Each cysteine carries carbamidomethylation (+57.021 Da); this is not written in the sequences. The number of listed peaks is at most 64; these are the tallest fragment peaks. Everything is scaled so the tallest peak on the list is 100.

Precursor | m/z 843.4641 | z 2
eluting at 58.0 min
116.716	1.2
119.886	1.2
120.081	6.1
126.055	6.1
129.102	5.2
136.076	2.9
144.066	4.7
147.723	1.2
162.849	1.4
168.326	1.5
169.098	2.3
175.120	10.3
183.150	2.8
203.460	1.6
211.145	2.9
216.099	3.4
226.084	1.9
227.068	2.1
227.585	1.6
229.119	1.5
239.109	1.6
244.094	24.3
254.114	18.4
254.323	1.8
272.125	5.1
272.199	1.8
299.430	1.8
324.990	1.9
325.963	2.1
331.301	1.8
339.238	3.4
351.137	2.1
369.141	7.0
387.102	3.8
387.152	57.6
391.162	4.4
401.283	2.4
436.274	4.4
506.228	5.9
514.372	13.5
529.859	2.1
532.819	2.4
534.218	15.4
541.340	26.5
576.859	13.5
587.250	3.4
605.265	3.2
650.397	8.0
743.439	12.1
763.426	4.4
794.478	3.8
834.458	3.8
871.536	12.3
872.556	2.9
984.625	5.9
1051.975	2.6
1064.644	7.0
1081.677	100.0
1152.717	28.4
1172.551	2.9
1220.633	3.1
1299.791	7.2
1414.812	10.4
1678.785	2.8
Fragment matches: 120.081 is immonium F; 144.066 is b1+; 169.098 is int. AP; 175.120 is y1+; 183.150 is int. PL-CO; 211.145 is int. PL; 216.099 is int. QD-CO; 229.119 is int. DL; 244.094 is int. QD; 254.114 is b2-H2O+; 272.125 is b2+; 339.238 is int. PLK; 369.141 is b3-H2O+; 387.152 is b3+; 391.162 is int. QDF; 401.283 is y3+; 436.274 is y7++; 506.228 is a4+; 514.372 is y4+; 534.218 is b4+; 541.340 is y9++; 576.859 is y10++; 587.250 is b5-H2O+; 605.265 is b5+; 650.397 is y11++; 743.439 is y6+; 763.426 is y13-NH3++; 834.458 is p-H2O++; 871.536 is y7+; 984.625 is y8+; 1064.644 is y9-NH3+; 1081.677 is y9+; 1152.717 is y10+; 1172.551 is b10+; 1299.791 is y11+; 1414.812 is y12+
Sequences that fit:
1. [Acetyl]-TQDFAPLKNDLLLR, 99%
Elemental formula: C76H124N20O23
Monoisotopic mass: 1684.9148 Da
Explained intensity: 87%
Protein's organism: Gibberella zeae
Precursor neutral mass: 1684.914 Da

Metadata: Source species: Fusarium graminearum. Recorded for this sample: extract: stress granule-enriched fraction. The peptides result from digestion with trypsin. The peptides were measured on Q Exactive.